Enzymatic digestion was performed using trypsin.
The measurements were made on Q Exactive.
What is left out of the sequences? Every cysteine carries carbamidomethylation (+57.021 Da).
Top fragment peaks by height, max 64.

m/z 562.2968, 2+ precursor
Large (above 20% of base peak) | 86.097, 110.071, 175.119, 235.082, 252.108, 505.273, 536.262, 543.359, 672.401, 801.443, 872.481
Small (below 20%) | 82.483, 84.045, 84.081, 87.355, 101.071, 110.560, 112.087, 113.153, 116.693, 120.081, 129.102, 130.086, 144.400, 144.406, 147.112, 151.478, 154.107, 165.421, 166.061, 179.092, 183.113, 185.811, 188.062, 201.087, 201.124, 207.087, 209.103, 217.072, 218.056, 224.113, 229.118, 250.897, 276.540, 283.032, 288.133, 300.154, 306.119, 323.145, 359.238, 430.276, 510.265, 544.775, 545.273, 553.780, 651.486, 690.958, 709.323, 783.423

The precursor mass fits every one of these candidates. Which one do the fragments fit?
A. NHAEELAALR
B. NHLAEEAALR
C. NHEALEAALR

Answer: A
Totals of matched b and y ions: 10 for A, 6 for B and 7 for C.

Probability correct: 0.99
Fragment assignments:
175.12 → y1
359.24 → y3
430.28 → y4
543.36 → y5
672.40 → y6
801.44 → y7
872.48 → y8
505.27 → y9^2
252.11 → b2
323.15 → b3
235.08 → b2-17
306.12 → b3-17
224.11 → a2
553.78 → prec-17^2
201.09 → internal AE
209.10 → internal HA
84.05 → Imm-E-18
86.10 → Imm-L/I
110.07 → Imm-H
112.09 → Imm-R-17